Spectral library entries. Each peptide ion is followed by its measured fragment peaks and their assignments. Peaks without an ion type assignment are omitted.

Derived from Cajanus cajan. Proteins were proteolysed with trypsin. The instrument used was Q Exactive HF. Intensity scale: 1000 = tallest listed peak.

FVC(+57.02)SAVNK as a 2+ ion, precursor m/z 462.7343
- m/z 777.394; rel_int 122; ann y7
- m/z 678.324; rel_int 720; ann y6
- m/z 661.300; rel_int 107; ann y6-NH3
- m/z 660.312; rel_int 66; ann y6-H2O
- m/z 518.293; rel_int 229; ann y5
- m/z 431.262; rel_int 133; ann y4
- m/z 418.175; rel_int 145; ann int(VC(+57.02)SA)
- m/z 360.224; rel_int 260; ann y3
- m/z 319.107; rel_int 579; ann int(C(+57.02)SA)
- m/z 301.096; rel_int 290; ann int(C(+57.02)SA-H2O)
- m/z 261.156; rel_int 468; ann y2
- m/z 247.144; rel_int 119; ann b2
- m/z 244.129; rel_int 182; ann y2-NH3
- m/z 219.149; rel_int 1000; ann a2
- m/z 147.113; rel_int 145; ann y1
- m/z 133.043; rel_int 159; ann immonium C(cam)
- m/z 130.086; rel_int 83; ann y1-NH3
Estimated confidence: 0.99

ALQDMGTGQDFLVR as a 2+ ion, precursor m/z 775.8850
- m/z 1366.642; rel_int 73; ann y12
- m/z 1349.613; rel_int 96; ann y12-NH3
- m/z 1348.634; rel_int 26; ann y12-H2O
- m/z 1238.582; rel_int 577; ann y11
- m/z 1220.572; rel_int 57; ann y11-H2O
- m/z 1123.556; rel_int 492; ann y10
- m/z 1105.537; rel_int 27; ann y10-H2O
- m/z 992.515; rel_int 1000; ann y9
- m/z 975.487; rel_int 24; ann y9-NH3
- m/z 974.504; rel_int 91; ann y9-H2O
- m/z 935.496; rel_int 282; ann y8
- m/z 834.444; rel_int 460; ann y7
- m/z 674.818; rel_int 126; ann y12-H2O²⁺
- m/z 649.366; rel_int 129; ann y5
- m/z 534.339; rel_int 356; ann y4
- m/z 428.213; rel_int 113; ann b4
- m/z 387.270; rel_int 75; ann y3
- m/z 375.133; rel_int 71; ann int(QDM)
- m/z 357.176; rel_int 89; ann int(LQD)
- m/z 313.187; rel_int 23; ann b3
- m/z 274.187; rel_int 90; ann y2
- m/z 244.093; rel_int 303; ann int(QD)
- m/z 242.150; rel_int 71; ann int(LQ)
- m/z 185.128; rel_int 121; ann b2
- m/z 175.119; rel_int 219; ann y1
- m/z 157.133; rel_int 234; ann a2
Estimated confidence: 0.99

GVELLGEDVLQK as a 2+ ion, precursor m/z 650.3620
- m/z 1014.583; rel_int 232; ann y9
- m/z 901.499; rel_int 584; ann y8
- m/z 788.416; rel_int 1000; ann y7
- m/z 602.350; rel_int 117; ann y5
- m/z 487.324; rel_int 120; ann y4
- m/z 415.182; rel_int 75; ann int(LGED)
- m/z 401.167; rel_int 90; ann int(GEDV)
- m/z 399.223; rel_int 225; ann b4
- m/z 388.255; rel_int 245; ann y3
- m/z 302.098; rel_int 221; ann int(GED)
- m/z 286.139; rel_int 880; ann b3
- m/z 275.171; rel_int 278; ann y2
- m/z 258.145; rel_int 329; ann a3
- m/z 257.160; rel_int 71; ann y2-H2O
- m/z 243.134; rel_int 218; ann int(EL)
- m/z 242.150; rel_int 206; ann int(LQ)
- m/z 215.139; rel_int 295; ann int(EL-CO)
- m/z 213.160; rel_int 128; ann int(VL)
- m/z 185.165; rel_int 294; ann int(VL-CO)
- m/z 157.097; rel_int 869; ann b2
- m/z 147.113; rel_int 202; ann y1
- m/z 130.086; rel_int 67; ann y1-NH3
Estimated confidence: 0.99